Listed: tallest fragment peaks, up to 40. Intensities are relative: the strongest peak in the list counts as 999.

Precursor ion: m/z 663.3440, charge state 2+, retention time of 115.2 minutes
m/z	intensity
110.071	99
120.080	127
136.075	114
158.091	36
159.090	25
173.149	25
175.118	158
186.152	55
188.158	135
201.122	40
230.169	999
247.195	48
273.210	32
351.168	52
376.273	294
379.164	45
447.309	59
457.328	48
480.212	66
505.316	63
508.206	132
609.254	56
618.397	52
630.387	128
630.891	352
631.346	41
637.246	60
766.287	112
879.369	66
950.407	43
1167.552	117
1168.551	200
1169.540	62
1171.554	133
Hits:
1) (+229.16)-C(+45.99)EEELAK(+229.16), weak
2) (+229.16)-C(+45.99)EEEIAK(+229.16), weak
The sequence fits with Ile and with Leu.
Precursor neutral mass: 1324.673 Da
Annotation for the leading candidate: y1+ +K(+229.16) (376.27), y2+ +A (447.31), b1+ +(+229.16)-C(+45.99) (379.16), b2+ +E (508.21), b3+ +E (637.25), b4+ +E (766.29), b5+ +L (879.37), b6+ +A (950.41), a1+ (351.17), a2+ (480.21), a3+ (609.25), whole tag (230.17)

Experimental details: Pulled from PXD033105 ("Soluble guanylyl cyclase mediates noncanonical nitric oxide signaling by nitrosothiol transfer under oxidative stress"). The study covers Mus musculus and Rattus norvegicus. The peptides come from proteins digested with trypsin. Tandem mass spectra were obtained on Q Exactive HF.